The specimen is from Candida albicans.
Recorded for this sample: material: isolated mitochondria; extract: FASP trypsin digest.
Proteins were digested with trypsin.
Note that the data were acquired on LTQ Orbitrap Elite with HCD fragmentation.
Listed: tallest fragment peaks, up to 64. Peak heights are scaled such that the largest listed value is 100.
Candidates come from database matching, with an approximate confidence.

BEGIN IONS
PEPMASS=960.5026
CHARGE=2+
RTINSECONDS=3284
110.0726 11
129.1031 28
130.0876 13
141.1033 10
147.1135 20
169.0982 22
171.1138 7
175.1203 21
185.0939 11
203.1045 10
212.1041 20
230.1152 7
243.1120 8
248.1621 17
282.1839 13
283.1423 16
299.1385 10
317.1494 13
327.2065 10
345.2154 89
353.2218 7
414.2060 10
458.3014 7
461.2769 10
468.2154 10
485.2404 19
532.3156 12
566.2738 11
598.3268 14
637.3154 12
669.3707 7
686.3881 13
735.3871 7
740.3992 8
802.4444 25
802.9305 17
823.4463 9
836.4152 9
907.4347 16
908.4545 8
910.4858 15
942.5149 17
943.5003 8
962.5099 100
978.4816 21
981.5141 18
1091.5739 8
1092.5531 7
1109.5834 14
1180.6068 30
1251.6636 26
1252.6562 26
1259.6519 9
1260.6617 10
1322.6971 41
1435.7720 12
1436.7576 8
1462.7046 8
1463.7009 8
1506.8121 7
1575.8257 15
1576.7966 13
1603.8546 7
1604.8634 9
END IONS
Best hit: TTNPALAAAQASHNNIPTK, 99%
Modifications: none
Calculated monoisotopic mass: 1918.9861 Da
Share of listed intensity explained: 68%
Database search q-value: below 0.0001
Measured neutral mass: 1918.991 Da
Order taken from the database: none
Peaks accounted for: 345.2154 y3; 1322.6971 y13; 1180.6068 y11; 129.1031 y1-H2O; 1252.6562 y12 isotope; 1251.6636 y12; 802.4444 y16 2+; 169.0982 PA internal; 212.1041 NP internal; 147.1135 y1; 485.2404 b5; 981.5141 y9; 248.1621 y2; 283.1423 NPA internal; 1575.8257 b16; 910.4858 y8; 598.3268 b6; 1109.5834 y10; 130.0876 y1-NH3; 317.1494 b3; 282.1839 PAL internal; 686.3881 y6; 1435.7720 y14; 110.0726 imm(H); 185.0939 b2-H2O; 299.1385 b3-H2O; 141.1033 PA-CO internal; 327.2065 y3-H2O; 414.2060 b4; 203.1045 b2; 468.2154 b5-NH3; 823.4463 y7; 1604.8634 y16 isotope; 1463.7009 b15 isotope; 740.3992 b8; 1091.5739 y10-H2O; 1462.7046 b15; 353.2218 PALA internal; 1603.8546 y16; 1506.8121 y15; 458.3014 y4; 1092.5531 y10-NH3; 669.3707 b7